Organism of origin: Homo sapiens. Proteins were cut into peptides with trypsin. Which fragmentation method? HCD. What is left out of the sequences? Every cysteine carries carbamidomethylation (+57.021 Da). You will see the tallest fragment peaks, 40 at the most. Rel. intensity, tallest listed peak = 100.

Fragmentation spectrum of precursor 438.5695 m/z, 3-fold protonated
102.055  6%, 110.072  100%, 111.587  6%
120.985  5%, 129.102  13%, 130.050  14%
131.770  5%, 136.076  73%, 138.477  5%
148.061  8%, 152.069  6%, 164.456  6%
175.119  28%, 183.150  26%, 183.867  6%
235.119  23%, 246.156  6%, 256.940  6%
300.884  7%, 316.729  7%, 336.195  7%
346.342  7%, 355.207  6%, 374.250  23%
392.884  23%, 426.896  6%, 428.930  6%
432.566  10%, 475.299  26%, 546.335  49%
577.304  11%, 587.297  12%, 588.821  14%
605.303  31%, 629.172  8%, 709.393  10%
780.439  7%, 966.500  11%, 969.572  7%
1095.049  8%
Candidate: HPLGEAYATKAR
Estimated probability: 99%
PTMs: none | Elemental formula: C58H92N18O17 | Error: -1.6 ppm | Share of listed intensity explained: 72% | Cleavages seen: 10 of 11 | From protein: Haloacid dehalogenase-like hydrolase domain-containing protein 3 (HDHD3, Q9BSH5) | Organism: Homo sapiens | Order taken from the database: G4-E5
Fragment assignments: {"y1": 175.119, "y2": 246.156, "y3": 374.250, "y4": 475.299, "y5": 546.335, "y6": 709.393, "y6++": 355.207, "y7": 780.439, "y9": 966.500, "y11++": 588.821, "y11+++": 392.884, "b2": 235.119, "b6": 605.303, "b6-H2O": 587.297, "precursor-H2O+++": 432.566, "immonium E": 102.055, "immonium H": 110.072, "immonium Y": 136.076}